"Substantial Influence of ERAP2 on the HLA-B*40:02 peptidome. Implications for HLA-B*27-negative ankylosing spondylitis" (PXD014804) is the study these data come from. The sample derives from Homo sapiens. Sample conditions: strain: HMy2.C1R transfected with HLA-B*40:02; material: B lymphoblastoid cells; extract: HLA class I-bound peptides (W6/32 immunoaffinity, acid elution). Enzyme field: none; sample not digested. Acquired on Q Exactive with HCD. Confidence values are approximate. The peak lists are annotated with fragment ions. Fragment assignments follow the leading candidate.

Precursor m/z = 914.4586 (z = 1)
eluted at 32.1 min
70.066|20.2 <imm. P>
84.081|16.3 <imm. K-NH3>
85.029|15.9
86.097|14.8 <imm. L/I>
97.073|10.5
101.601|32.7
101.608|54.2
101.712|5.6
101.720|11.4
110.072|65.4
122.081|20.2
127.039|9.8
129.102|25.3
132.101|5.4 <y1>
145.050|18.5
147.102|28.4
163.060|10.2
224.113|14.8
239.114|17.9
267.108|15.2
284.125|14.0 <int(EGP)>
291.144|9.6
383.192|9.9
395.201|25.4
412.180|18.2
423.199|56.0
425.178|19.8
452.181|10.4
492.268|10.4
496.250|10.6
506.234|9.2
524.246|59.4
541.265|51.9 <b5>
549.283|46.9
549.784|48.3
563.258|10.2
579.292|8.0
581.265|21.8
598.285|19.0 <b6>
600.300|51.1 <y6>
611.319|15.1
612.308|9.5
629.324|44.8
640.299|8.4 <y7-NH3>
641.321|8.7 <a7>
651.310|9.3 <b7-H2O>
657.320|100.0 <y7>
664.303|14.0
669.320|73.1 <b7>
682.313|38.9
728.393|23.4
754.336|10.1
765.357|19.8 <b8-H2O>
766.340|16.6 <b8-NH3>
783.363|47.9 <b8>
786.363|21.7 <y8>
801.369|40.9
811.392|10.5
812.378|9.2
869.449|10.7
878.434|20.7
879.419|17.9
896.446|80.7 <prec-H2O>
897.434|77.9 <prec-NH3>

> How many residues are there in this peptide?
9 amino acid residues.

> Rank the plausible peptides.
KEGPEGANL
Confidence in the match: secure, 98%
Likely also present: GEVHTGTTI (1+), giving b4 423.199, y5 492.268, b5 524.246, b6 581.265, y6 629.324, b7 682.313, y7 728.393